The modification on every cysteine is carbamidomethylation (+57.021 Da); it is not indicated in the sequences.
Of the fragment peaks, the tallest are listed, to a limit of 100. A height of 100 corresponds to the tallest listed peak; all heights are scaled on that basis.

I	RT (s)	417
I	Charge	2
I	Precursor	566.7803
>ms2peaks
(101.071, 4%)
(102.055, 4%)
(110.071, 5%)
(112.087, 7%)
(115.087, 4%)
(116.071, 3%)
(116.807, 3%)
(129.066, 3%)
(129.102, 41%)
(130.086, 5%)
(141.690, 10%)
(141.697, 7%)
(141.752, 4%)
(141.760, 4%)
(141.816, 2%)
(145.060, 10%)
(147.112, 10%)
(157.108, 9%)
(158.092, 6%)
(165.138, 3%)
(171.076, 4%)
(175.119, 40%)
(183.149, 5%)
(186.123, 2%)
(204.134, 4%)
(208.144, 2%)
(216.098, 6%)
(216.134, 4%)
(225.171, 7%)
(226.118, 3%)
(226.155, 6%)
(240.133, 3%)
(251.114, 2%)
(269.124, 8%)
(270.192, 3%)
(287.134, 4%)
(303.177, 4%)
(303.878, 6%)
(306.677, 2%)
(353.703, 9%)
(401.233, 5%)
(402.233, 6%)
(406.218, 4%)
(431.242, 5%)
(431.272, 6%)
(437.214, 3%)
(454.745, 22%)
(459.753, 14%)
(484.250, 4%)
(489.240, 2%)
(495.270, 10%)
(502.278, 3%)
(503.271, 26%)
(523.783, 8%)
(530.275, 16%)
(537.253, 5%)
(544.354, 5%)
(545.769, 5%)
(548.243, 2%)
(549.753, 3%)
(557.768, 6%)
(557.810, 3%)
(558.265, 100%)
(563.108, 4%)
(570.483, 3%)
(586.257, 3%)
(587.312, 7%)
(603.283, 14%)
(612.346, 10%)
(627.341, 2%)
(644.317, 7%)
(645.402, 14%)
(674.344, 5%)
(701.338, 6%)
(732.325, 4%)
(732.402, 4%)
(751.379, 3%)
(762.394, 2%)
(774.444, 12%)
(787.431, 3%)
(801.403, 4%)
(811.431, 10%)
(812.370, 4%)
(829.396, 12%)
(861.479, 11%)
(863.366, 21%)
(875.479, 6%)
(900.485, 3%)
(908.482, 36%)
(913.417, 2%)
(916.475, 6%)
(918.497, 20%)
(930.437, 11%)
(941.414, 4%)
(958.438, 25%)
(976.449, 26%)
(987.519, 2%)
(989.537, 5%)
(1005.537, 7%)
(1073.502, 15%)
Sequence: RIMENGQER, probability 0.99
Modified residues: none | Calculated mass: 1131.5455 Da | Intensity explained: 41% | Backbone bonds with an ion: 8 of 8 | From protein: DnaJ homolog subfamily B member 2 (DNAJB2, P25686)
Explained peaks: y1 +R = 175.119, y4 +GQE = 489.240, y5 +N = 603.283, y6 +E = 732.325, y7 +M = 863.366, y8 +I = 976.449, b2 +RI = 270.192, b3 +M = 401.233, b4 +E = 530.275, b5 +N = 644.317, b6 +G = 701.338, b7 +Q = 829.396, b8 +E = 958.438, y1-H2O = 157.108, y1-NH3 = 158.092, y2-NH3 = 287.134, y5-NH3 = 586.257, b7-NH3 = 812.370, b8-NH3 = 941.414, a4 = 502.278, a7 = 801.403, a8 = 930.437, precursor-H2O²⁺ = 557.768, precursor-NH3²⁺ = 558.265, immonium Q = 101.071, immonium E = 102.055, immonium R-NH3 = 112.087

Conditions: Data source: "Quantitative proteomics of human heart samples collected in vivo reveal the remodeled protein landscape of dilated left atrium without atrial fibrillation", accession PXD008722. The sample originates from Homo sapiens. The sample: material: right atrium biopsy; clinical group: mitral valve regurgitation; fraction: 9. The protein sample was treated with trypsin for digestion. Precursors were fragmented using HCD; instrument: Q Exactive.